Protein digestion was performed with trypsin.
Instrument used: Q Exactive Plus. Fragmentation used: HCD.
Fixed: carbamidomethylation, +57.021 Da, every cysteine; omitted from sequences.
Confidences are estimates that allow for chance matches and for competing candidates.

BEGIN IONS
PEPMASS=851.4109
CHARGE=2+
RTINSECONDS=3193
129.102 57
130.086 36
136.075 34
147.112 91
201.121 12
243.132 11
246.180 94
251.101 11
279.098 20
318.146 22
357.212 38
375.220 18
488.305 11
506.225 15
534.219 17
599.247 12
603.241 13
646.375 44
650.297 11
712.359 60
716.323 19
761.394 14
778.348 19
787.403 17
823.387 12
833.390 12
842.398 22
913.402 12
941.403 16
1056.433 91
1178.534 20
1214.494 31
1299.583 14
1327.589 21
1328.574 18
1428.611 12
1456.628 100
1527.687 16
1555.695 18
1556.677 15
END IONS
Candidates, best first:
#1 YDSSQGRFN[Deamidated]GTIEVK - 98%
Elemental formula: C73H112N20O27; Theoretical neutral mass: 1700.8006 Da; Precursor mass error: +3.9 ppm; Bond coverage: 7 of 14; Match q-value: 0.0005; Measured neutral mass: 1700.807 Da
Assigned peaks: y1-H2O at 129.102, y1-NH3 at 130.086, imm Y at 136.075, y1 at 147.112, internal IE at 243.132, y2 at 246.180, a2 at 251.101, b2 at 279.098, y3-H2O at 357.212, y3 at 375.220, y4 at 488.305, b11-NH3++ at 599.247, y6 at 646.375, y13++ at 712.359, y7 at 761.394, b14++ at 778.348, parent-H2O++ at 842.398, b8 at 941.403, b9 at 1056.433, b11 at 1214.494, a12 at 1299.583, b12 at 1327.589, b13 at 1456.628, b14 at 1555.695